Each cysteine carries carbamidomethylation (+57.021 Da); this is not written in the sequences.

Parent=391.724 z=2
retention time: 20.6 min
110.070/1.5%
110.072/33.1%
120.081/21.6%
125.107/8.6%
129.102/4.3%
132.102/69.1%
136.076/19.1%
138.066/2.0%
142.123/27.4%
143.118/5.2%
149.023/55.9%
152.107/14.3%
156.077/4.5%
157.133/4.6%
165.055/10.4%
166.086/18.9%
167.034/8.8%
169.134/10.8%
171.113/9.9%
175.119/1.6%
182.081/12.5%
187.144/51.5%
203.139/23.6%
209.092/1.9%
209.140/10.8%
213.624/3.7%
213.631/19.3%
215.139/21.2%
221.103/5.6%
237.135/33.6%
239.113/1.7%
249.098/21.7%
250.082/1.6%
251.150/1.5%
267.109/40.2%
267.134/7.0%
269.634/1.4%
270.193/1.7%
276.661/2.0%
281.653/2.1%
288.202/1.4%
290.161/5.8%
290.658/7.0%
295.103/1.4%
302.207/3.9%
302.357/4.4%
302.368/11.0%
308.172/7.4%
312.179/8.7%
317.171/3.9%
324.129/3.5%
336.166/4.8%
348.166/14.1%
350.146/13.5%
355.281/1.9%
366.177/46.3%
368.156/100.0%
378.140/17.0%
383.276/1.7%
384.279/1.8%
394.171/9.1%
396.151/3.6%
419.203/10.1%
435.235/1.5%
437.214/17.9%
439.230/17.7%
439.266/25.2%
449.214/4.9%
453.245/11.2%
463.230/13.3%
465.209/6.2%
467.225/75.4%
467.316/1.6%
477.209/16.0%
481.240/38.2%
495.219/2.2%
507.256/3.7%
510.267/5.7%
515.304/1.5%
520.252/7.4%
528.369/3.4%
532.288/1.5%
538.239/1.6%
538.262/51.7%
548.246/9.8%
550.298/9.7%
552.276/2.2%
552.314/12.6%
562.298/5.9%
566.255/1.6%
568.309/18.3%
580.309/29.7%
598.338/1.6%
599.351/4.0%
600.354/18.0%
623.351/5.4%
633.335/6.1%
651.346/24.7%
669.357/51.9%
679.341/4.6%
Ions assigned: internal TEH 368.16 | internal TEHV 467.23 | y1 132.10 | y6 669.36 | a2 187.14 | internal EHV 366.18 | b4 481.24 | imm. H 110.07 | b5 580.31 | y4 439.27 | b6 651.35 | y2 203.14 | b2 215.14 | y5 568.31 | internal EHVA 437.21 | internal EHV-H2O 348.17 | internal TEH-H2O 350.15 | b4-H2O 463.23 | a5 552.31 | a4 453.25 | y5-H2O 550.30 | internal HVA 308.17 | b5^2+ 290.66 | b6-H2O 633.34 | b5-H2O 562.30 | a6 623.35 | b6-H2O^2+ 317.17 | y3 302.21 | b5-H2O^2+ 281.65
Call: LTEHVAL
Conf.: very strong
Modified residues: none
Theoretical neutral mass: 781.4334 Da
Bond coverage: 6 of 6
Neutral mass: 781.433 Da
Specificity: one end was not made by the enzyme

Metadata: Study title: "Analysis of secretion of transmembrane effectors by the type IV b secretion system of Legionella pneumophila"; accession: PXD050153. The biological source of the sample is Legionella pneumophila. Protease used: trypsin. Spectra were acquired by HCD fragmentation; the instrument was Q Exactive.